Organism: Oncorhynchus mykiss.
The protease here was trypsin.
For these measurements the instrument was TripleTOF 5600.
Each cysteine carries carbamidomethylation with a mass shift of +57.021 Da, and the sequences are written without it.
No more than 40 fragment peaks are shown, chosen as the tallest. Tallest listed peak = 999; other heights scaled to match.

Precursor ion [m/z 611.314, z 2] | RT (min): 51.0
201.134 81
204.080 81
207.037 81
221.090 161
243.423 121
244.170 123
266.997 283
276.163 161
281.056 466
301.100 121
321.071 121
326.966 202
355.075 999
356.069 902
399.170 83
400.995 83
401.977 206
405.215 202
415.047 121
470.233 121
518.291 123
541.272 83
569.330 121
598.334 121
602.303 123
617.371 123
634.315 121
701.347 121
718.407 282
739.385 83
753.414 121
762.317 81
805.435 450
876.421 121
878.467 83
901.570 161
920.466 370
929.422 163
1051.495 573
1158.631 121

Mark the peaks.
276.16 [y2], 405.22 [y3], 518.29 [y4], 617.37 [y5], 718.41 [y6], 805.44 [y7], 920.47 [y8], 1051.50 [y9], 399.17 [b4-H2O], 602.30 [precursor-H2O 2+]

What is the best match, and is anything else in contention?
GIMDSTVLETR [0.99]

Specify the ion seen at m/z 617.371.
That peak, m/z 617.371, is y5: the last 5 residues (VLETR), charge 1+.

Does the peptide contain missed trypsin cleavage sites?
Zero.

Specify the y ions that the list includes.
y2, y3, y4, y5, y6, y7, y8 and y9.